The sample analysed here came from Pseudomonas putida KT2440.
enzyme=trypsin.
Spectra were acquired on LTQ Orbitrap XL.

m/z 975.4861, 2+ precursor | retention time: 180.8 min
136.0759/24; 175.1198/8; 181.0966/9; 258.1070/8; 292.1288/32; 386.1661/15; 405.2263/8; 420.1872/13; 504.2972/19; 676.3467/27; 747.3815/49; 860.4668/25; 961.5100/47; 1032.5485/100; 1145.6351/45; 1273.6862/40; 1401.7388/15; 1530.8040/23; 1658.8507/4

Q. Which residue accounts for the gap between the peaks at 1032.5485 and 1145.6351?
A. The gap equals 113.0866 and corresponds to leucine or isoleucine (L/I), which has a residue mass of 113.0841.

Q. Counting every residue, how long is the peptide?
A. It has 17 residues.

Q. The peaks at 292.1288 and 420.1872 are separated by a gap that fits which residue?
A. It works out to 128.0584, which fits glutamine (Q) (residue mass 128.0586).

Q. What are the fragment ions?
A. immonium Y at 136.0759, y1 at 175.1198, internal QE at 258.1070, b2 at 292.1288, internal QQE at 386.1661, y3 at 405.2263, b3 at 420.1872, y4 at 504.2972, y6 at 676.3467, y7 at 747.3815, y8 at 860.4668, y9 at 961.5100, y10 at 1032.5485, y11 at 1145.6351, y12 at 1273.6862, y13 at 1401.7388, y14 at 1530.8040, y15 at 1658.8507

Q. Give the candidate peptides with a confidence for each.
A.
- YQQEQQIATLAGDVVMR [99%]